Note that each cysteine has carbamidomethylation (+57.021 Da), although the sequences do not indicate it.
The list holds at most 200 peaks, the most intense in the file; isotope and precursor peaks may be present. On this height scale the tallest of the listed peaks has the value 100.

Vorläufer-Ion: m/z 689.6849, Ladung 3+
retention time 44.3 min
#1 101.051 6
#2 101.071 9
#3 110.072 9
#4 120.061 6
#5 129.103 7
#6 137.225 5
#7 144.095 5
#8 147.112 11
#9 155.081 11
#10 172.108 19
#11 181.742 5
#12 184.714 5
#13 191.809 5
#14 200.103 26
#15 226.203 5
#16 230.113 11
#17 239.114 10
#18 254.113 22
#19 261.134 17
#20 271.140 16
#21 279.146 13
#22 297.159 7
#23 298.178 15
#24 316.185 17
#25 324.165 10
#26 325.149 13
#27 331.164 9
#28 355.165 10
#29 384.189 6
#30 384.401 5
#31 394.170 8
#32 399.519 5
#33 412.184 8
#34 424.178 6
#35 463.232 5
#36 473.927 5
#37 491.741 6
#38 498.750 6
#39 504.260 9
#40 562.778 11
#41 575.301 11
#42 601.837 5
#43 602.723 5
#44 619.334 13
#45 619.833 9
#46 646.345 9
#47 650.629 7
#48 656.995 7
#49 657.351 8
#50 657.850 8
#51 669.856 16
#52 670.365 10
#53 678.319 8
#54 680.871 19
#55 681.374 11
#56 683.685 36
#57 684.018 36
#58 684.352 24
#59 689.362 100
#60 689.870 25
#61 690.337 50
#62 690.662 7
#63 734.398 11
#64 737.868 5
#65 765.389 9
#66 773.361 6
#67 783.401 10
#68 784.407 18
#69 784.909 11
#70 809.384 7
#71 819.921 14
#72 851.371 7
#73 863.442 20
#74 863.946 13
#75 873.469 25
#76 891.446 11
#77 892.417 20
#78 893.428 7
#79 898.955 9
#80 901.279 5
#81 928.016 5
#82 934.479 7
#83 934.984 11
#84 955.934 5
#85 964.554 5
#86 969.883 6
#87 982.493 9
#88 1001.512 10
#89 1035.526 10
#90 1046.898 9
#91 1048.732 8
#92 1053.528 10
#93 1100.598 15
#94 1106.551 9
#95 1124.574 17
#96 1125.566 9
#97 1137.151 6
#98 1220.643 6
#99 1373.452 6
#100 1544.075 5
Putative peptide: QAAASATQTIAAAQ(+0.98)HAASTPKA (90%)
Mods: deamidation on Q14 | Backbone bonds with an ion: 10 of 21 | Protein's organism: Homo sapiens
Explained peaks:
982.493  y10
1053.528  y11
1124.574  y12
562.778  y12++
619.334  y13++
669.856  y14++
784.407  y16++
819.921  y17++
863.442  y18++
898.955  y19++
934.479  y20++
200.103  b2
271.140  b3
298.178  y3-NH3
279.146  y6-NH3++
765.389  y8-NH3
1035.526  y11-H2O
1106.551  y12-H2O
1220.643  y13-NH3
254.113  b3-NH3
324.165  b4-H2O
325.149  b4-NH3
412.184  b5-NH3
101.071  a1
172.108  a2
683.685  p-H2O+++
230.113  TQ internal
110.072  imm(H)
619.833  y13++ isotope
684.018  p-H2O+++ isotope
684.352  p-H2O+++ 2nd isotope
784.909  y16++ isotope
863.946  y18++ isotope
934.984  y20++ isotope

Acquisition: Biological source: Homo sapiens. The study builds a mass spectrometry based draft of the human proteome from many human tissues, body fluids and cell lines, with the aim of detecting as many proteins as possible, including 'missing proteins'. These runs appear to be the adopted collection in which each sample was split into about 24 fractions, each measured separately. MS/MS fragmentation: HCD.